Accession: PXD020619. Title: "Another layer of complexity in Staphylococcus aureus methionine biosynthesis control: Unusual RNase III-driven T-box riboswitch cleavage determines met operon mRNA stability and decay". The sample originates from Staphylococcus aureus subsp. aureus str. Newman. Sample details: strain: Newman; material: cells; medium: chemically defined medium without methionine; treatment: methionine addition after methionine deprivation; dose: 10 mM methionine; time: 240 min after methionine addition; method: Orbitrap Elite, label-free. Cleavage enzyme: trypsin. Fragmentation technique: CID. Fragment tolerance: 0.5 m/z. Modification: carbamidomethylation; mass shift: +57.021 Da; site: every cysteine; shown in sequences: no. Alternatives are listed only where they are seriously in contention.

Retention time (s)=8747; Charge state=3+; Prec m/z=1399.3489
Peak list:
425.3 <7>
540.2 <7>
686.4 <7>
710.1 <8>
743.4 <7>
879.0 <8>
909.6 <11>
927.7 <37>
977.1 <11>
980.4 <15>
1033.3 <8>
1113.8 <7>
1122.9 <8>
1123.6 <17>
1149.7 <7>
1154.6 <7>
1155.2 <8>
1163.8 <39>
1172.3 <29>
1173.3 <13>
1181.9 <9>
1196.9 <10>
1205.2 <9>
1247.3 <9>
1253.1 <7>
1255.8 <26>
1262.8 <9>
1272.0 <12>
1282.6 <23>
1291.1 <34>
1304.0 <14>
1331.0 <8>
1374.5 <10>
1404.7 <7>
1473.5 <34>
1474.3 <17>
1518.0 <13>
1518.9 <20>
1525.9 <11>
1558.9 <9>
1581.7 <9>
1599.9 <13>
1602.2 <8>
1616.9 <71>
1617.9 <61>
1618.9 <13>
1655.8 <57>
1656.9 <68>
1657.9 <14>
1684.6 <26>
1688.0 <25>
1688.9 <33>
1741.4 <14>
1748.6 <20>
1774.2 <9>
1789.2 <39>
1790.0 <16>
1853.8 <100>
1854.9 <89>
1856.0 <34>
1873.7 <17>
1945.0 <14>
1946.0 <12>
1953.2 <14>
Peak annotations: y_3 +SYR (425.3); y_7 (980.4); y_13 (1558.9); y_14 +P (1655.8); y_15²⁺ +T (879.0); y_16 +P (1853.8); y_16²⁺ (927.7); y_17 +V (1953.2); y_17²⁺ (977.1); y_29²⁺ (1581.7); b_12²⁺ (710.1); b_14 +VV (1616.9); b_15 +A (1688.0); b_18 +TGV (1945.0); b_21²⁺ +QNG (1122.9); b_22²⁺ +V (1172.3); y_5-NH3 (686.4); b_21-H2O²⁺ (1113.8); b_32-H2O²⁺ (1656.9); y_24²⁺ or y_35³⁺ (1291.1); b_14-NH3 or b_31-H2O²⁺ (1599.9); b_14 13C (1617.9); y_16 13C (1854.9); b_18 13C (1946.0)
Possible peptides:
- NIVTEYQDALRDVVATGVQNGVPTPGFSSSINYYDSYR: good
Formula: C185H279N49O63; Calculated monoisotopic mass: 4195.0134 Da; Precursor mass error: +2.7 ppm; Bond coverage: 12 of 37; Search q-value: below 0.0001; Protein: 6-phosphogluconate dehydrogenase, decarboxylating (gnd, Q931R3); Position in protein: 394-431; Organism: Staphylococcus aureus; Observed mass: 4195.025 Da; Stretches of unproven order: N1-A9, L10-D12, T16-V18, Q19-G21, G26-I31, N32-D35, S36-R38